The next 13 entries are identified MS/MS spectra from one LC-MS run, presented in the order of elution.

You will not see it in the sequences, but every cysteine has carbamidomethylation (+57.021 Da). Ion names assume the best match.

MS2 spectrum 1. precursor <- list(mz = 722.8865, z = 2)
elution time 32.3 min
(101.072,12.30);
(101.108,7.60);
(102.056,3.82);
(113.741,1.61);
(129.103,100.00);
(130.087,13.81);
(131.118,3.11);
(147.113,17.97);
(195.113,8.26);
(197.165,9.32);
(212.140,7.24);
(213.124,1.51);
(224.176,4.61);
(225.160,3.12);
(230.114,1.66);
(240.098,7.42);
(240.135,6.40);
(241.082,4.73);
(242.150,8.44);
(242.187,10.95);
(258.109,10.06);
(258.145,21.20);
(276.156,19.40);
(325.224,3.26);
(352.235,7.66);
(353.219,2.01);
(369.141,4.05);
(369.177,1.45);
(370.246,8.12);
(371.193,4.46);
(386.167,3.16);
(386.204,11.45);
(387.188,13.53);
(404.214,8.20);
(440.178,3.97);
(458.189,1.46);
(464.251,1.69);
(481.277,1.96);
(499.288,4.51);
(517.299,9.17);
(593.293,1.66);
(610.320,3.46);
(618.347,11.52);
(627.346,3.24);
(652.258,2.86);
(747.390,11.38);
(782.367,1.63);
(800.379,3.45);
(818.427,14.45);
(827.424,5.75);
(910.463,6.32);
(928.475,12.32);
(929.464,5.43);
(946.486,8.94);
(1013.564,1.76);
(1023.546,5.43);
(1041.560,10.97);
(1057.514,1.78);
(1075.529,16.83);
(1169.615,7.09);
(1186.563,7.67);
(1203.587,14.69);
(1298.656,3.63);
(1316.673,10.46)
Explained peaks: [(101.07, "Q immonium"), (101.11, "a1"), (102.06, "E immonium"), (129.10, "y1-H2O"), (130.09, "y1-NH3"), (147.11, "y1"), (224.18, "b2-H2O"), (225.16, "b2-NH3"), (230.11, "QE-CO internal"), (240.10, "QE-H2O internal"), (242.15, "LQ internal"), (242.19, "b2"), (258.11, "QE internal"), (258.15, "y2-H2O"), (276.16, "y2"), (352.24, "b3-H2O"), (353.22, "b3-NH3"), (370.25, "b3"), (371.19, "LQE internal"), (386.17, "QEQ internal"), (386.20, "y3-H2O"), (387.19, "y3-NH3"), (404.21, "y3"), (458.19, "EQAE internal"), (481.28, "b4-H2O"), (499.29, "b4"), (517.30, "y4"), (593.29, "y10-H2O(2+)"), (610.32, "b5-NH3"), (618.35, "y5"), (627.35, "b5"), (747.39, "y6"), (818.43, "y7"), (827.42, "b7"), (910.46, "b8-H2O"), (928.48, "b8"), (929.46, "y8-NH3"), (946.49, "y8"), (1013.56, "a9"), (1023.55, "b9-H2O"), (1041.56, "b9"), (1057.51, "y9-H2O"), (1075.53, "y9"), (1169.62, "b10"), (1186.56, "y10-NH3"), (1203.59, "y10"), (1298.66, "b11"), (1316.67, "y11")]
Possible sequences:
  KLQEQAETLQEK (very high)
Mods: none; Chemical formula: C61H105N17O23; Monoisotopic mass: 1443.7569 Da

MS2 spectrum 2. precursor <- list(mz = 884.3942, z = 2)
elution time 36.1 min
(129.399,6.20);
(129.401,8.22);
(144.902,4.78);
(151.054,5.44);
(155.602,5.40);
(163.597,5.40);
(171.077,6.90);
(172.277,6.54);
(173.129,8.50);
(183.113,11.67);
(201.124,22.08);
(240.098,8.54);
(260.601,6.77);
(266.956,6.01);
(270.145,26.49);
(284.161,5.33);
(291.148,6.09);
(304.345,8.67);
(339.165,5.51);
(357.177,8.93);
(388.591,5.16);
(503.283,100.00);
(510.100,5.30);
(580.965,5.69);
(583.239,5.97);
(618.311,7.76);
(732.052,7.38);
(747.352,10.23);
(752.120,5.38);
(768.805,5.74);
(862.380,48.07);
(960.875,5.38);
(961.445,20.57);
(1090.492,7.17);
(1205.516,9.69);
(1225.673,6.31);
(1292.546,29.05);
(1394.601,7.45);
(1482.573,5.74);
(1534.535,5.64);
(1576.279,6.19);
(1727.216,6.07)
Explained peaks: [(173.13, "a2"), (183.11, "b2-H2O"), (201.12, "b2"), (270.15, "b3-H2O"), (357.18, "b4-H2O"), (503.28, "y5"), (618.31, "y6"), (747.35, "y7"), (862.38, "y8"), (961.45, "y9"), (1090.49, "y10"), (1205.52, "y11"), (1292.55, "y12")]
Possible sequences:
  LSSSTSDEVDEDPTGTK (very high)
Mods: none; Chemical formula: C70H114N18O35; Monoisotopic mass: 1766.7694 Da

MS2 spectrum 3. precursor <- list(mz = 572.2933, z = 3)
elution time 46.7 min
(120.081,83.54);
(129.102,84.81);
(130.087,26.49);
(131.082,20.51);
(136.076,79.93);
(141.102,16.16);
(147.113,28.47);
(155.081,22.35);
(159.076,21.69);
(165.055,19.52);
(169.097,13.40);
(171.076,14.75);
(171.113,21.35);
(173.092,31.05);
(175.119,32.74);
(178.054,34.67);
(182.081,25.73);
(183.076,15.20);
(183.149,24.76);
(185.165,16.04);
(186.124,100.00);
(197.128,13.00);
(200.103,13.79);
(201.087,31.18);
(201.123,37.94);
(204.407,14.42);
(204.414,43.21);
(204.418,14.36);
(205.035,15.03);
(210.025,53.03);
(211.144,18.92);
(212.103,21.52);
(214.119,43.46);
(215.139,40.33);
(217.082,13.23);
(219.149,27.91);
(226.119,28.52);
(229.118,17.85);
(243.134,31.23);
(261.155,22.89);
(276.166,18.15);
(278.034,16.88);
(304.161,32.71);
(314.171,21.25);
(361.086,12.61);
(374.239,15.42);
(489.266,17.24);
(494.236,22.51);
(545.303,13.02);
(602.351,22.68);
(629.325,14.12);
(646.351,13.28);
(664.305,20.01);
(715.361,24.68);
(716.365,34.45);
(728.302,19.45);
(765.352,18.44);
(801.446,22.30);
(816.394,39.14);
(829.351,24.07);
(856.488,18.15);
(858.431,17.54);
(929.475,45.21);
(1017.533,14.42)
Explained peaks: [(129.10, "y1-H2O"), (130.09, "y1-NH3"), (131.08, "y2(2+)"), (147.11, "y1"), (215.14, "a2"), (243.13, "b2"), (261.16, "y2"), (374.24, "y3"), (489.27, "y4"), (602.35, "y5"), (801.45, "y7")]
Possible sequences:
  LEEQGGATQAQIDLNK (high)
Mods: none; Chemical formula: C71H119N21O28; Monoisotopic mass: 1713.8533 Da

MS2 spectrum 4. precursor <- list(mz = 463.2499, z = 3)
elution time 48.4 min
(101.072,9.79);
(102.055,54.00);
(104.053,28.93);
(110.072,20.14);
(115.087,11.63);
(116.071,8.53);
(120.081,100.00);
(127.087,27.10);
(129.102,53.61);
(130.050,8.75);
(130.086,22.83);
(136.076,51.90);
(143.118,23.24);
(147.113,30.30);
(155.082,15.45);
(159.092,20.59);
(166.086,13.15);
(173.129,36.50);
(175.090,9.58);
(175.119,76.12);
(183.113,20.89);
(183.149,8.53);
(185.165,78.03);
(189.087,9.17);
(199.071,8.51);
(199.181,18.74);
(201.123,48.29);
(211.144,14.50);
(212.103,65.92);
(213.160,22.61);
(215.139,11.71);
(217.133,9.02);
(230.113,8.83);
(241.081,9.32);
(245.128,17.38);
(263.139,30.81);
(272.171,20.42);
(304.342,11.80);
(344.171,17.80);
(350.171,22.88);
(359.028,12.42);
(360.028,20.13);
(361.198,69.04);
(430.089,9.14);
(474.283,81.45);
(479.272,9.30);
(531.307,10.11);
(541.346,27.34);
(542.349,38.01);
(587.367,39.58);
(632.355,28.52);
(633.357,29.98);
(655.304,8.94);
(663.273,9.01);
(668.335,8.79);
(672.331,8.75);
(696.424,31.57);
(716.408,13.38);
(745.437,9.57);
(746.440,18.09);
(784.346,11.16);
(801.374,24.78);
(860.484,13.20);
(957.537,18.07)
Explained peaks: [(102.06, "E immonium"), (159.09, "W immonium"), (175.12, "y1"), (344.17, "y2-NH3"), (361.20, "y2"), (474.28, "y3"), (587.37, "y4"), (655.30, "b5-NH3"), (672.33, "b5"), (716.41, "y5"), (784.35, "b6-NH3"), (801.37, "b6")]
Possible sequences:
  KREEEELIWR (very high)
Mods: none; Chemical formula: C61H98N18O19; Monoisotopic mass: 1386.7256 Da

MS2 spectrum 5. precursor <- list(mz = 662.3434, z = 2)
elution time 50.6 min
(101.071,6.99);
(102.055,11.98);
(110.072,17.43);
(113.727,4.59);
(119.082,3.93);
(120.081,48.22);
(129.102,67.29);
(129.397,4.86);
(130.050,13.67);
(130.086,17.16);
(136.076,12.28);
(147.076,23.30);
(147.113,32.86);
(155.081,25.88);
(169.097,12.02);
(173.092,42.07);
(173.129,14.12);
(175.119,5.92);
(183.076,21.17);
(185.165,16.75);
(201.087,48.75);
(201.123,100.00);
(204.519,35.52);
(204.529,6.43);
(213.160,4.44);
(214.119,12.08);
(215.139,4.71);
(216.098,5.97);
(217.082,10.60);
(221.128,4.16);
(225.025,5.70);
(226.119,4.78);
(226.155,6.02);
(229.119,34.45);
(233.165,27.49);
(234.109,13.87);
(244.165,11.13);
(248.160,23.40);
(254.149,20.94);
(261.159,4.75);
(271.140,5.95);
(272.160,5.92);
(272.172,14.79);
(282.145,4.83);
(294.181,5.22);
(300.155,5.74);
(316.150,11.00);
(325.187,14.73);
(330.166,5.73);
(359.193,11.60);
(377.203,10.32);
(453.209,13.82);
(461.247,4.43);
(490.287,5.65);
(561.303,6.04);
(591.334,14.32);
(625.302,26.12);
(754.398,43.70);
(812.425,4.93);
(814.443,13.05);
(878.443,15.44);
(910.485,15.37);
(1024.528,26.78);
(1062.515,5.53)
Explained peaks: [(102.06, "a1"), (129.10, "y1-H2O"), (130.09, "y1-NH3"), (136.08, "Y immonium"), (147.11, "y1"), (173.09, "a2"), (183.08, "b2-H2O"), (201.09, "b2"), (248.16, "y2"), (271.14, "VNG internal"), (272.16, "a3"), (282.15, "b3-H2O"), (300.16, "b3"), (359.19, "y3-H2O"), (377.20, "y3"), (453.21, "b5-H2O"), (490.29, "y4"), (591.33, "y5"), (754.40, "y6"), (910.49, "y8"), (1024.53, "y9")]
Possible sequences:
  EAVNGVYTIETK (very high)
Mods: none; Chemical formula: C58H94N14O21; Monoisotopic mass: 1322.6718 Da

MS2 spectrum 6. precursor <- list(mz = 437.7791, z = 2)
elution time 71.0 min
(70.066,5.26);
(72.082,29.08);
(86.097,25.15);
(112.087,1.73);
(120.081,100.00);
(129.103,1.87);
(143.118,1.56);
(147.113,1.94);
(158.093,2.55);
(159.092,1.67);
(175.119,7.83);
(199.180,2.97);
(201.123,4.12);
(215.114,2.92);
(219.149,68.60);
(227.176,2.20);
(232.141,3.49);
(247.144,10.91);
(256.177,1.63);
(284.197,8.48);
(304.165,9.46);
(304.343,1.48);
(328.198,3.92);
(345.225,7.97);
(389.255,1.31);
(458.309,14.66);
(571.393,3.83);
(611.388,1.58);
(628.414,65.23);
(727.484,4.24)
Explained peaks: [(72.08, "V immonium"), (86.10, "L/I immonium"), (112.09, "R-NH3 immonium"), (120.08, "F immonium"), (158.09, "y1-NH3"), (175.12, "y1"), (199.18, "LI-CO internal"), (215.11, "y2-NH3"), (219.15, "a2"), (227.18, "LI internal"), (232.14, "y2"), (247.14, "b2"), (284.20, "GLI internal"), (304.17, "b3"), (328.20, "y3-NH3"), (345.23, "y3"), (458.31, "y4"), (571.39, "y5"), (611.39, "y6-NH3"), (628.41, "y6"), (727.48, "y7")]
Possible sequences:
  FVGLIIGR (very high)
Mods: none; Chemical formula: C42H71N11O9; Monoisotopic mass: 873.5436 Da

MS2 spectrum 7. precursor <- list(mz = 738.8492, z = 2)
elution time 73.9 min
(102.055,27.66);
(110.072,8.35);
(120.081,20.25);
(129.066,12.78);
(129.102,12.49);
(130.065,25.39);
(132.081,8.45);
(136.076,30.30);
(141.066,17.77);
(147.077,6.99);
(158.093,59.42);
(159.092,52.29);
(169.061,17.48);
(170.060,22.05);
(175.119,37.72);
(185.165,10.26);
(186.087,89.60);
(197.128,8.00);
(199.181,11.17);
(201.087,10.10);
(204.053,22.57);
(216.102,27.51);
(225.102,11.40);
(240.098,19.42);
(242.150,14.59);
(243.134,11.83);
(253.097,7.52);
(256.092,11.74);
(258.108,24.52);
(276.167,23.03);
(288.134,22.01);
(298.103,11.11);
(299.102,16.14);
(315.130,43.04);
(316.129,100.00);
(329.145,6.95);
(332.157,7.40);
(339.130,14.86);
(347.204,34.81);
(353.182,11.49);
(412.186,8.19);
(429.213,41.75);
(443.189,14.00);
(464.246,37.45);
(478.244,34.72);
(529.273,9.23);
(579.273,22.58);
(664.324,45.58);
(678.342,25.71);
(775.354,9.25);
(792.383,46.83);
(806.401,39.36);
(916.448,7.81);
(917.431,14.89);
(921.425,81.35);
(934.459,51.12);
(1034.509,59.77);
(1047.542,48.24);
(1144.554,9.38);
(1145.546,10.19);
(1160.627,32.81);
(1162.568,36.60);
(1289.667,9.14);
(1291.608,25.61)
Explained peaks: [(102.06, "E immonium"), (158.09, "a2"), (159.09, "W immonium"), (169.06, "b2-NH3"), (175.12, "y1"), (186.09, "b2"), (201.09, "AE internal"), (240.10, "EQ-H2O internal"), (242.15, "QL internal"), (243.13, "LE internal"), (258.11, "EQ internal"), (276.17, "y2"), (298.10, "b3-NH3"), (315.13, "b3"), (329.15, "AEQ internal"), (347.20, "y3"), (443.19, "b4"), (478.24, "y4"), (664.32, "y5"), (775.35, "y6-NH3"), (792.38, "y6"), (921.43, "y7"), (1034.51, "y8"), (1144.55, "y9-H2O"), (1145.55, "y9-NH3"), (1162.57, "y9"), (1291.61, "y10")]
Possible sequences:
  NAEQLEQWMATR (very high)
Mods: none; Chemical formula: C62H97N19O21S; Monoisotopic mass: 1475.6827 Da
Likely co-fragmented peptide: WELLQQVDTSTR (2+, m/z 738.38): b2 316.13, b3 429.21, y4 464.25, y5 579.27, y6 678.34, y7 806.40, y8 934.46, y9 1047.54, y10 1160.63, y11 1289.67

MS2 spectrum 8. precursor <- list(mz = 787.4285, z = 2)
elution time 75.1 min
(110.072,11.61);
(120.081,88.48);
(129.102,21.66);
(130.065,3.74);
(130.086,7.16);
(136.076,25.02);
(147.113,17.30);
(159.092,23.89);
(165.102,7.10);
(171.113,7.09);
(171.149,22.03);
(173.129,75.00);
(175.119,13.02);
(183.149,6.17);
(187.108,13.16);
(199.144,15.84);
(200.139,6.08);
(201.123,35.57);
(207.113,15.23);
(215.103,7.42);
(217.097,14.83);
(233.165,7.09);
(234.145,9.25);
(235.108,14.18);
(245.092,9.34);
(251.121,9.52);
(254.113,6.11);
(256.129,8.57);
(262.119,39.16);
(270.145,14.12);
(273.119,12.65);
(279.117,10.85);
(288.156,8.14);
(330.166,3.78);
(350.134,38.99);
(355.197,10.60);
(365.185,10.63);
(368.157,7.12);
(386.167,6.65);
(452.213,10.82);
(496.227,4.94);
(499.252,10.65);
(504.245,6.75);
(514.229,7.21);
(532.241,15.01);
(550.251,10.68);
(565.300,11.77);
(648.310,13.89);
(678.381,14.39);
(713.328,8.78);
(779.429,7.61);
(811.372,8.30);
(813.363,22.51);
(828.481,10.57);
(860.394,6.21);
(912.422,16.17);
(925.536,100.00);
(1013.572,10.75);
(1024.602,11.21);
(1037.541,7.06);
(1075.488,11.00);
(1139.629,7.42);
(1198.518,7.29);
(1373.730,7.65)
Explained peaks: [(120.08, "F immonium"), (129.10, "y1-H2O"), (130.09, "y1-NH3"), (147.11, "y1"), (173.13, "a2"), (187.11, "VS internal"), (201.12, "b2"), (207.11, "SF-CO internal"), (215.10, "DV internal"), (217.10, "SF-H2O internal"), (235.11, "SF internal"), (270.15, "b3-H2O"), (288.16, "b3"), (350.13, "SFD internal"), (452.21, "PPQE internal"), (532.24, "b5-H2O"), (550.25, "b5"), (565.30, "PPQEI internal"), (678.38, "PPQEIL internal"), (828.48, "y7"), (925.54, "y8"), (1024.60, "y9"), (1139.63, "y10"), (1373.73, "y12")]
Possible sequences:
  TVSFDVPPQEILTK (very high)
Mods: none; Chemical formula: C72H116N16O23; Monoisotopic mass: 1572.8399 Da

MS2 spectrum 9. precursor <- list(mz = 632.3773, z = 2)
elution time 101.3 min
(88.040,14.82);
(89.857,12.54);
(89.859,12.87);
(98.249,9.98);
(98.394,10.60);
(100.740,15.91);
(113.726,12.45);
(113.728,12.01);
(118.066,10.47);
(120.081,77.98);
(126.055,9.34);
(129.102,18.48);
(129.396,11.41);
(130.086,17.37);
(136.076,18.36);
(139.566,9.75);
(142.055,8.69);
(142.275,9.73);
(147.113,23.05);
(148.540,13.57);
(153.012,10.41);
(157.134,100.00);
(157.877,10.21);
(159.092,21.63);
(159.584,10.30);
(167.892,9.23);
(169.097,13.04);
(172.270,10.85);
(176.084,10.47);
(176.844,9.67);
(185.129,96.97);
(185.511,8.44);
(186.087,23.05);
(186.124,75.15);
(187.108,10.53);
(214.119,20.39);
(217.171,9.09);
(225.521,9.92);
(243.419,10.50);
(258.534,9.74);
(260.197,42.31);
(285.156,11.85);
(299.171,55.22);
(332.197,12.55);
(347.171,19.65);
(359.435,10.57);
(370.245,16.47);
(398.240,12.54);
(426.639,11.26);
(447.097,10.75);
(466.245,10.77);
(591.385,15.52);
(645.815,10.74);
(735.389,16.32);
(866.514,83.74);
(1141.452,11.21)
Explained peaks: [(120.08, "F immonium"), (129.10, "y1-H2O"), (130.09, "y1-NH3"), (147.11, "y1"), (157.13, "a2"), (185.13, "b2"), (186.09, "AN internal"), (186.12, "NV-CO internal"), (214.12, "NV internal"), (260.20, "y2"), (285.16, "ANV internal"), (299.17, "b3"), (332.20, "AFL internal"), (347.17, "FQA internal"), (370.25, "a4"), (398.24, "b4"), (591.39, "y5"), (866.51, "y7")]
Possible sequences:
  IANVFQAFLLK (very high)
Mods: none; Chemical formula: C62H98N14O14; Monoisotopic mass: 1262.7387 Da

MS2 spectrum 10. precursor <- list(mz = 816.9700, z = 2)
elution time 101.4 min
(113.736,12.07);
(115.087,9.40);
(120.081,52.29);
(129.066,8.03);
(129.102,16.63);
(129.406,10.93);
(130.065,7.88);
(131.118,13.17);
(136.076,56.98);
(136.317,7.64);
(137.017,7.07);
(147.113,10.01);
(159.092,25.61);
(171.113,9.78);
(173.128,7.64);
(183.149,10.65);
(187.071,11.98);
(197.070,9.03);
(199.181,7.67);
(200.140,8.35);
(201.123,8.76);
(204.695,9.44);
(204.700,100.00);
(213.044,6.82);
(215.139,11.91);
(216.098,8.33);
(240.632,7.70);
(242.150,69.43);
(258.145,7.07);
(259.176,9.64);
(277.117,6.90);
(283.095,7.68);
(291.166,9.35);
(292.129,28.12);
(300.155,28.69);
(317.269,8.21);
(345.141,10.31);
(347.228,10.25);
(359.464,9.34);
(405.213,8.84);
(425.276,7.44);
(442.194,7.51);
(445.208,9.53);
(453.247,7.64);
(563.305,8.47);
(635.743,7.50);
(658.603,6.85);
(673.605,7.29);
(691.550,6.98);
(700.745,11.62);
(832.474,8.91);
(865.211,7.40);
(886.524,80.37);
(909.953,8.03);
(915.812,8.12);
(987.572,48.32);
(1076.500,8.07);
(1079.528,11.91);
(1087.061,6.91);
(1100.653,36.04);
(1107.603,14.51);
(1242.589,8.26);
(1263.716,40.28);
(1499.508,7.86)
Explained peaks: [(129.07, "b2"), (129.10, "y1-H2O"), (136.08, "Y immonium"), (147.11, "y1"), (242.15, "b3"), (347.23, "y3"), (405.21, "LQY internal"), (425.28, "LTPL internal"), (563.31, "y5"), (886.52, "y8"), (987.57, "y9"), (1100.65, "y10"), (1263.72, "y11")]
Possible sequences:
  GALQYLTPLLTDSLK (high)
Mods: none; Chemical formula: C75H125N17O23; Monoisotopic mass: 1631.9134 Da

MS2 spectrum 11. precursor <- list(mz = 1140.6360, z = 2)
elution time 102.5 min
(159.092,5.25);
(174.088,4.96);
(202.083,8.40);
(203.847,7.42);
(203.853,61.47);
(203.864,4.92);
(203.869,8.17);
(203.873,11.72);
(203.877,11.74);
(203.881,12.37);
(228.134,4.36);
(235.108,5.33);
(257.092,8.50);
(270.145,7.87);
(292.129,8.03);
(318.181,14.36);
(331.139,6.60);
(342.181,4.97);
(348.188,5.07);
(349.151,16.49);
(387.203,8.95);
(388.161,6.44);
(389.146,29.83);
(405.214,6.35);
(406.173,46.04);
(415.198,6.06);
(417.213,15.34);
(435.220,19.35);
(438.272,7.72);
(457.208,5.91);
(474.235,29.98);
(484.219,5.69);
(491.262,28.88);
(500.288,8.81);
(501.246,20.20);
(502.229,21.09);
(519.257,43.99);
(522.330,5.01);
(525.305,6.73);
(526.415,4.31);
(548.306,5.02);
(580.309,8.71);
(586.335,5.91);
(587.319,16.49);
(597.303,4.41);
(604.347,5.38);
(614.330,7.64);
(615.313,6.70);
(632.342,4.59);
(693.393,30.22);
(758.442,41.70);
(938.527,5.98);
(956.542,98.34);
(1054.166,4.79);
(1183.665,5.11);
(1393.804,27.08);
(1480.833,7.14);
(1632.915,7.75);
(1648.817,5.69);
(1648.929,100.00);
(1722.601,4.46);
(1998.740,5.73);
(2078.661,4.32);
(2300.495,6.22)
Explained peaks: [(174.09, "a2"), (202.08, "b2"), (228.13, "LN internal"), (235.11, "SF internal"), (292.13, "SFG internal"), (318.18, "FGL internal"), (331.14, "b3-H2O"), (348.19, "y3"), (349.15, "b3"), (388.16, "b4-H2O"), (389.15, "b4-NH3"), (405.21, "SFGL internal"), (406.17, "b4"), (417.21, "y4-H2O"), (435.22, "y4"), (438.27, "PLNI internal"), (491.26, "a5"), (501.25, "b5-H2O"), (502.23, "b5-NH3"), (519.26, "b5"), (522.33, "PTPLL internal"), (525.31, "PLLSN internal"), (548.31, "y5"), (580.31, "PASPLN internal"), (604.35, "a6"), (614.33, "b6-H2O"), (615.31, "b6-NH3"), (632.34, "b6"), (758.44, "y7"), (938.53, "y9-H2O"), (956.54, "y9"), (1183.67, "y11"), (1393.80, "y13"), (1480.83, "y14"), (1648.93, "y16")]
Possible sequences:
  NSFGLIPASPLNIPTPLLSNSK (very high)
Mods: none; Chemical formula: C104H170N26O31; Monoisotopic mass: 2279.2525 Da

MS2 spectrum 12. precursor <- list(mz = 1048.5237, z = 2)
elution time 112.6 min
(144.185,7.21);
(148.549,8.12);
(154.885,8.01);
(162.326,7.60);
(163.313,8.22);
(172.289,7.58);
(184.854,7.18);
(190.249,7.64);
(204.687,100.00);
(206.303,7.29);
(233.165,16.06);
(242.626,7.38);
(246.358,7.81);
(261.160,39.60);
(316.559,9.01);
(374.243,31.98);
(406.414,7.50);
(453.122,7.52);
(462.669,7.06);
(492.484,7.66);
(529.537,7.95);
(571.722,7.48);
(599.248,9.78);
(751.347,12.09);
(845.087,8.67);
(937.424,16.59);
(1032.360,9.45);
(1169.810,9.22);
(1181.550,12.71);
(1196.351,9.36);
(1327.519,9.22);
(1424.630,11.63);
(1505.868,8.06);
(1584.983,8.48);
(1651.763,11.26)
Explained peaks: [(233.17, "a2"), (261.16, "b2"), (374.24, "b3"), (751.35, "y6"), (937.42, "y7"), (1181.55, "y9"), (1424.63, "y11"), (1651.76, "y13")]
Possible sequences:
  FLLAVQDQMLWMNDMLK (high)
Mods: none; Chemical formula: C95H150N22O25S3; Monoisotopic mass: 2095.0305 Da

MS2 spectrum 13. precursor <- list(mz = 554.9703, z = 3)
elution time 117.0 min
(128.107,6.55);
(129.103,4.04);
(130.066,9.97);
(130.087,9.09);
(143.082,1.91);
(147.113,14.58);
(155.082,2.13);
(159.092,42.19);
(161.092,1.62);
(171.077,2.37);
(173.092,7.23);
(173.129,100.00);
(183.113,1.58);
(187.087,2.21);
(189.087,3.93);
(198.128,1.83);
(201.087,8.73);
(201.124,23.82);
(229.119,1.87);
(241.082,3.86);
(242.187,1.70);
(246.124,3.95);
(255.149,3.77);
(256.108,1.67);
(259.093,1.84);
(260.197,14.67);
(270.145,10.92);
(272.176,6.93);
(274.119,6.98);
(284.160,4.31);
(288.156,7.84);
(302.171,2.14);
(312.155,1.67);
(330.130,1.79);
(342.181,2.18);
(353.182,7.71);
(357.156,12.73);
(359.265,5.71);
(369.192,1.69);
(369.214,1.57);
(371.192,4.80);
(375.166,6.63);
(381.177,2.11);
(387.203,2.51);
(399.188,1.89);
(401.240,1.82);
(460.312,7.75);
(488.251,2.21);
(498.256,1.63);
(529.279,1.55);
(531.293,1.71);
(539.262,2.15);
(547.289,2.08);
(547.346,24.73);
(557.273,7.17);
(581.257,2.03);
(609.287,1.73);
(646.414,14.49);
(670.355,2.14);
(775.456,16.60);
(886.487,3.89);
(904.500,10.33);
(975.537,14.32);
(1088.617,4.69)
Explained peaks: [(129.10, "y1-H2O"), (130.09, "y1-NH3"), (147.11, "y1"), (159.09, "W immonium"), (161.09, "TS-CO internal"), (171.08, "TS-H2O internal"), (173.09, "AE-CO internal"), (173.13, "a2"), (183.11, "b2-H2O"), (189.09, "TS internal"), (201.09, "AE internal"), (201.12, "b2"), (229.12, "EV internal"), (241.08, "EE-H2O internal"), (242.19, "y2-H2O"), (246.12, "SW-CO internal"), (256.11, "SW-H2O internal"), (259.09, "EE internal"), (260.20, "y2"), (270.15, "VST-H2O internal"), (274.12, "SW internal"), (284.16, "b3-H2O"), (288.16, "VST internal"), (302.17, "b3"), (330.13, "AEE internal"), (357.16, "TSW-H2O internal"), (359.27, "y3"), (369.19, "SWL-H2O internal"), (371.19, "b4-H2O"), (375.17, "TSW internal"), (387.20, "SWL internal"), (401.24, "STVI internal"), (460.31, "y4"), (488.25, "ITSW internal"), (547.35, "y5"), (557.27, "b5-H2O"), (646.41, "y6"), (670.36, "b6-H2O"), (775.46, "y7"), (886.49, "y8-H2O"), (904.50, "y8"), (975.54, "y9"), (1088.62, "y10")]
Possible sequences:
  SITSWLAEEVSTVIK (very high)
Mods: none; Chemical formula: C75H123N17O25; Monoisotopic mass: 1661.8876 Da

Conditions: Digestion was done with trypsin. The instrument was Q Exactive.